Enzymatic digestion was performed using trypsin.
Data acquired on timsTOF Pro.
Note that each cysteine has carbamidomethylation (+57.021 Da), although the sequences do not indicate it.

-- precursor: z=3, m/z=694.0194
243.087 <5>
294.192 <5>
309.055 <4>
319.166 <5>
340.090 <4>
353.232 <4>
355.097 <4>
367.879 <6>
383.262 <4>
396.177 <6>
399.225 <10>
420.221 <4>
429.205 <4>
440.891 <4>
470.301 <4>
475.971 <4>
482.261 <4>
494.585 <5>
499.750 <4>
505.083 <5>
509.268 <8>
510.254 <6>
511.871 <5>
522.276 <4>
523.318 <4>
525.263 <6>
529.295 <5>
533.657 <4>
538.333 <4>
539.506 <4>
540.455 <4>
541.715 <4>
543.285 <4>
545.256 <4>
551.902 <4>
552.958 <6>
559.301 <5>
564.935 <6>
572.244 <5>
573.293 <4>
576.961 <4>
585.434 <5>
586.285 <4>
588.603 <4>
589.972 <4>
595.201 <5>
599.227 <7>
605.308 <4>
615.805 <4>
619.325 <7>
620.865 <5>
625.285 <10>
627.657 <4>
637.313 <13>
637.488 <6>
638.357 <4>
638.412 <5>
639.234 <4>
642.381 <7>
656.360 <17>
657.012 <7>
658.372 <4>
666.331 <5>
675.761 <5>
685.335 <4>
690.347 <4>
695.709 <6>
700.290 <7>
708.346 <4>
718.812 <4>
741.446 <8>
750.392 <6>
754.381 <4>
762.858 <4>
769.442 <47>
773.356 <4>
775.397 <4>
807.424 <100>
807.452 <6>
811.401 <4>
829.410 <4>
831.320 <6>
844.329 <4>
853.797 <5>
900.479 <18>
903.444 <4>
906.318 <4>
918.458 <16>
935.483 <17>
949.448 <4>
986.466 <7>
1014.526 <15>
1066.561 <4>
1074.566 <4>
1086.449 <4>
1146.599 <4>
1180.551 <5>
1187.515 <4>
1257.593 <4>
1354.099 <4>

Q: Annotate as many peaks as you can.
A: 637.313 is y5 | 319.166 is y5++ | 750.392 is y6 | 807.424 is y7 | 935.483 is y8 | 1180.551 is y10 | 470.301 is b4 | 656.360 is b6 | 769.442 is b7 | 900.479 is b8 | 1014.526 is b9 | 573.293 is b10++ | 918.458 is y8-NH3 | 638.357 is b6-H2O | 741.446 is a7 | 399.225 is int GLVE

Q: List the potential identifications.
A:
1. VKLEGELMNMQGLVEDFK - 0.99

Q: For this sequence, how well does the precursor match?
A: Compared with the calculated m/z (694.0200), the error amounts to -0.8 ppm.

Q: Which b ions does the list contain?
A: b4, b6, b7, b8, b9 and b10.

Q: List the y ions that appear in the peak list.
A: y5, y6, y7, y8 and y10.

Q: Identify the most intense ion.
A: Ion: y7. m/z: 807.424. Corresponds to the last 7 residues (GLVEDFK), charge 1+.